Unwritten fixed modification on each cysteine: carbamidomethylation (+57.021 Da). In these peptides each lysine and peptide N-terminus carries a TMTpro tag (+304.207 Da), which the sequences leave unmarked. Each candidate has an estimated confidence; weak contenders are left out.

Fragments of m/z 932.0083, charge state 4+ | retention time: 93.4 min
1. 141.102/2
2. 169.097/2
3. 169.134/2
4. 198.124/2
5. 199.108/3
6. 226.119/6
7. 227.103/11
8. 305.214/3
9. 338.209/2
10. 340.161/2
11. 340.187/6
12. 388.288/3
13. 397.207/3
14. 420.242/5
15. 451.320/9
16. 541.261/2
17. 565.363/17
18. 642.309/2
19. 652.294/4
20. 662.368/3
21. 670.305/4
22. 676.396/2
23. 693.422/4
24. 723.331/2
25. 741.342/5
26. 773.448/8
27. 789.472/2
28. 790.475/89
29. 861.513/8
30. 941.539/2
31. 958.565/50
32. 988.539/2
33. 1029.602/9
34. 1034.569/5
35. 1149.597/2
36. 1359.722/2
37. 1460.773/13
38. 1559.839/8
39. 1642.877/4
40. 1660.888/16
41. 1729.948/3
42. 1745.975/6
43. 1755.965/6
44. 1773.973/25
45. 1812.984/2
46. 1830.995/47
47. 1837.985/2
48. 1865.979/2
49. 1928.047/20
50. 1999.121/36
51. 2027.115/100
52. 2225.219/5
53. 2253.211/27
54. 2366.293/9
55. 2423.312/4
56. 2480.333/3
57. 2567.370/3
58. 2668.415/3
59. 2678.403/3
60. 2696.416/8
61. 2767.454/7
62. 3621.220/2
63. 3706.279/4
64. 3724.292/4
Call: DLEWVERLDVTLGPVPEIGGSEAPAPQNK 0.99
Mods: only the fixed ones
Calculated mass: 3723.9969 Da
Precursor mass error: +1.9 ppm
Bonds covered: 21 of 28
Ions assigned: 451.32 y1, 565.36 y2, 693.42 y3, 790.48 y4, 861.51 y5, 958.57 y6, 1029.60 y7, 1359.72 y11, 420.24 b1, 662.37 b3, 1460.77 b9, 1559.84 b10, 1660.89 b11, 1773.97 b12, 1831.00 b13, 1928.05 b14, 2027.12 b15, 2253.21 b17, 2366.29 b18, 2423.31 b19, 2480.33 b20, 2567.37 b21, 2696.42 b22, 2767.45 b23, 676.40 y3-NH3, 773.45 y4-NH3, 941.54 y6-NH3, 1642.88 b11-H2O, 1755.97 b12-H2O, 1812.98 b13-H2O, 2678.40 b22-H2O, 1745.98 a12, 1999.12 a15, 2225.22 a17, 2668.42 a22, 141.10 AP-CO internal, 169.10 AP internal, 198.12 PQ-CO internal, 199.11 PE-CO internal, 226.12 PQ internal, 227.10 PE internal, 340.16 PQN internal, 340.19 PEI internal, 397.21 PEIG internal, 541.26 PEIGGS internal, 305.21 tag ion

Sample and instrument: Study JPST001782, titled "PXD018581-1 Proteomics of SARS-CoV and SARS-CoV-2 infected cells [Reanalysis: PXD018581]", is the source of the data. Sample conditions: organism: Homo sapiens; strain: H1299; material: cells. The proteins had been digested by trypsin. The peptides were measured on Q Exactive HF-X.